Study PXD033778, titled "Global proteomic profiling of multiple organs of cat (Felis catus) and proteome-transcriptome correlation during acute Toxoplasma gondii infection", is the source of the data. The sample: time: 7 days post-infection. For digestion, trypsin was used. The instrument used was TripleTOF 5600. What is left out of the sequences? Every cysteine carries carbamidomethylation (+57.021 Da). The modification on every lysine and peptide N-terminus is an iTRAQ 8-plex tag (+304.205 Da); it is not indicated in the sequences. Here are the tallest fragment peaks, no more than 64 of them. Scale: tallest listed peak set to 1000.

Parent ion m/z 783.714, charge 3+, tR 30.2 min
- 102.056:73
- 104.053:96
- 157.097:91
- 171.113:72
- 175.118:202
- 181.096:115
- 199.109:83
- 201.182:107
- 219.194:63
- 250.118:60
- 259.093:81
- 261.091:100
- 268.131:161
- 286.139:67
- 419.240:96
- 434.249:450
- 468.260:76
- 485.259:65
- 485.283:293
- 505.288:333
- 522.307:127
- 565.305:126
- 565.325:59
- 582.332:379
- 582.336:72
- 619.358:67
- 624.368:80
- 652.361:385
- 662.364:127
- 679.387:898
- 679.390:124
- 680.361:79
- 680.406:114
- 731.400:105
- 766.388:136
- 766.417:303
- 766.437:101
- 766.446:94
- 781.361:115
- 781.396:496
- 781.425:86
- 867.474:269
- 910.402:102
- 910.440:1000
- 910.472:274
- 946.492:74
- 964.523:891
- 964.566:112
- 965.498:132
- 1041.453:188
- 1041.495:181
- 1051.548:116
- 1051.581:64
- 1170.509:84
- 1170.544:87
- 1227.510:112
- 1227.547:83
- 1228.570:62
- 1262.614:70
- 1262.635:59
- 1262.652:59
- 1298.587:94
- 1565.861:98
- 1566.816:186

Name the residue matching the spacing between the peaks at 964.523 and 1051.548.
Spacing 87.025 -> serine (S), residue mass 87.032.

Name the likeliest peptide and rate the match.
* EAFEEMEGASPTSPPPGGVR, probability 0.99

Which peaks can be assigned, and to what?
175.118 y1 +R | 485.283 y5 | 582.336 y6 +P | 679.387 y7 +P | 766.417 y8 +S | 867.474 y9 +T | 964.523 y10 +P | 1051.548 y11 +S | 434.249 b1 +E | 505.288 b2 +A | 652.361 b3 +F | 781.396 b4 +E | 910.440 b5 +E | 1041.495 b6 +M | 1170.544 b7 +E | 1227.547 b8 +G | 1298.587 b9 +A | 468.260 y5-NH3 | 565.305 y6-NH3 | 662.364 y7-NH3 | 946.492 y10-H2O | 624.368 a3 | 157.097 int. GV | 171.113 int. PT-CO | 181.096 int. PT-H2O | 199.109 int. PT | 259.093 int. EE | 261.091 int. EM | 268.131 int. SPT-H2O | 286.139 int. SPT | 102.056 E immonium | 104.053 M immonium